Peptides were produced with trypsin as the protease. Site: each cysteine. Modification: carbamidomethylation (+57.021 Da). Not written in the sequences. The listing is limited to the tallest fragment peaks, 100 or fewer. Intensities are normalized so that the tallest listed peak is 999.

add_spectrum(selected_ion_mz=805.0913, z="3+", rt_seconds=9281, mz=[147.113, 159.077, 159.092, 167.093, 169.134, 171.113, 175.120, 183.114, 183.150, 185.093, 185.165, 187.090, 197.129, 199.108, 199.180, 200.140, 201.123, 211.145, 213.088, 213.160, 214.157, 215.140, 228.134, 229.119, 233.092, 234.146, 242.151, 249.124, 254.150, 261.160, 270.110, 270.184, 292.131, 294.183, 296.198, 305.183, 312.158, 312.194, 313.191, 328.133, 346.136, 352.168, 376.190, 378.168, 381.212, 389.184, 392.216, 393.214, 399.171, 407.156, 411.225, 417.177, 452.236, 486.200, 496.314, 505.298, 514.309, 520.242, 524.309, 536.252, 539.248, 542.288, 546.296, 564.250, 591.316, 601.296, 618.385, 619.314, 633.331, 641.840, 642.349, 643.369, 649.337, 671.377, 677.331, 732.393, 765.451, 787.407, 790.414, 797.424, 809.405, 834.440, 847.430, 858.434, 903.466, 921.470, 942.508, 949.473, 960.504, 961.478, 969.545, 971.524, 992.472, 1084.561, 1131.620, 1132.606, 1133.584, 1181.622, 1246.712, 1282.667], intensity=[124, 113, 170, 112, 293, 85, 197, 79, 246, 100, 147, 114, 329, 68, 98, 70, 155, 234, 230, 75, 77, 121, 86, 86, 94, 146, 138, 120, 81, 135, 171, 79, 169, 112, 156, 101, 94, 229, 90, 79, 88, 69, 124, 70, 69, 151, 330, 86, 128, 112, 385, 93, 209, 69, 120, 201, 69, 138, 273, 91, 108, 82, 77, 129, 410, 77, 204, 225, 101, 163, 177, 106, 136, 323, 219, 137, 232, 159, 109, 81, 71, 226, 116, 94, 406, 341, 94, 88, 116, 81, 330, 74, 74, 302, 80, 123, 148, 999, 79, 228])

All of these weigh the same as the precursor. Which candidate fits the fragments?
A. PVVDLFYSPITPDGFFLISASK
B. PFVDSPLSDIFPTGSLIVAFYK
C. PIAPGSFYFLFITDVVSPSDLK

A, which is PVVDLFYSPITPDGFFLISASK. The b and y ion matches total 22 for A, 1 for B and 2 for C.

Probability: 99%
Interpreted peaks:
  147.113 y1
  159.077 internal SA
  169.134 a2
  171.113 internal TP-28
  183.114 internal IS-18
  183.150 internal PI-28
  185.093 internal SP
  197.129 b2
  199.108 internal TP
  201.123 internal IS
  211.145 internal PI
  213.088 internal PD
  215.140 internal IT
  229.119 internal DL
  234.146 y2
  261.160 internal LF
  270.110 internal PDG
  294.183 internal PIT-18
  296.198 b3
  305.183 y3
  312.194 internal PIT
  352.168 internal GFF
  376.190 internal DLF
  392.216 y4
  393.214 b4-18
  411.225 b4
  417.177 internal PDGF
  496.314 a5
  505.298 y5
  524.309 b5
  539.248 internal DLFY
  564.250 internal PDGFF
  591.316 y11^2
  618.385 y6
  633.331 y12-17^2
  641.840 y12^2
  671.377 b6
  677.331 internal PDGFFL
  765.451 y7
  790.414 y15^2
  834.440 b7
  903.466 b8-18
  921.470 b8
  969.545 y9
  1084.561 y10
  1131.620 b10
  1181.622 y11
  1282.667 y12